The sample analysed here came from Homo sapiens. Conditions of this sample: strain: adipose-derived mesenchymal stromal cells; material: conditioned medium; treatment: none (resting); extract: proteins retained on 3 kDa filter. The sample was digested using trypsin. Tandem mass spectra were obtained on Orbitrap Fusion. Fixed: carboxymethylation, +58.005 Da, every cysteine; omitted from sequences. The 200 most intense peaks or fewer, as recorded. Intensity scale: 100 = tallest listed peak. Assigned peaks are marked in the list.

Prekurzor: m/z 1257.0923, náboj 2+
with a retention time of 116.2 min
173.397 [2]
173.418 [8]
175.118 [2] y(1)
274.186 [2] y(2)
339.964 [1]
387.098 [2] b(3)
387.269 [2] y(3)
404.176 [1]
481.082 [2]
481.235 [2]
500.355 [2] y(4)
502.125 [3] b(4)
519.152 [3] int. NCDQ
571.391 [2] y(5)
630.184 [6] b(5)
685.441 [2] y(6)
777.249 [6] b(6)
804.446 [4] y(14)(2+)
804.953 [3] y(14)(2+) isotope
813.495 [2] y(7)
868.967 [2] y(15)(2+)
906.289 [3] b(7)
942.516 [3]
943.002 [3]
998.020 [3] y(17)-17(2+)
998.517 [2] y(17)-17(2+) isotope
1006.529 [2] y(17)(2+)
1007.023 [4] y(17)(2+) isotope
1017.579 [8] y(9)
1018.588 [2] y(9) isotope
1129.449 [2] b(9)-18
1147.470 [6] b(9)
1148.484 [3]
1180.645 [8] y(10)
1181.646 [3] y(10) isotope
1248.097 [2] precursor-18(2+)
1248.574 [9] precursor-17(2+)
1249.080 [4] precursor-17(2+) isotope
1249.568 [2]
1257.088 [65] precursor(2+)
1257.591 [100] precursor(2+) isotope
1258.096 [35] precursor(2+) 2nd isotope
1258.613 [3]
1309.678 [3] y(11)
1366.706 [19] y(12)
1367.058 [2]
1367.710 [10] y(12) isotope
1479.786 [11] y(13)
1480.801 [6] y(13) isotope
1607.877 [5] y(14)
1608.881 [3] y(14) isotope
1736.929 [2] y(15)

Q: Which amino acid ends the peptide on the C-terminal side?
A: Residue: arginine (R).

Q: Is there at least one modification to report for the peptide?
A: Yes, cyclisation to pyroglutamate on the N-terminus.

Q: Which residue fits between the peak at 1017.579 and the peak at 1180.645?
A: The two peaks differ by 163.066; this matches tyrosine (Y), residue mass 163.063.

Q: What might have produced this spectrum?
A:
1) [-17.0265]-QNCDQFEKLGEYGFQNALIVR, high, 99%

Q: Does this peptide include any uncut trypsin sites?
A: The peptide has 1, after K8.

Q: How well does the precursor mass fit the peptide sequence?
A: The calculated m/z equals 1257.0919; accordingly, the error equals +0.3 ppm.

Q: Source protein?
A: Albumin (ALB, P02769, Bos taurus), residues 413 to 433.

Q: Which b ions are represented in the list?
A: b3, b4, b5, b6, b7 and b9.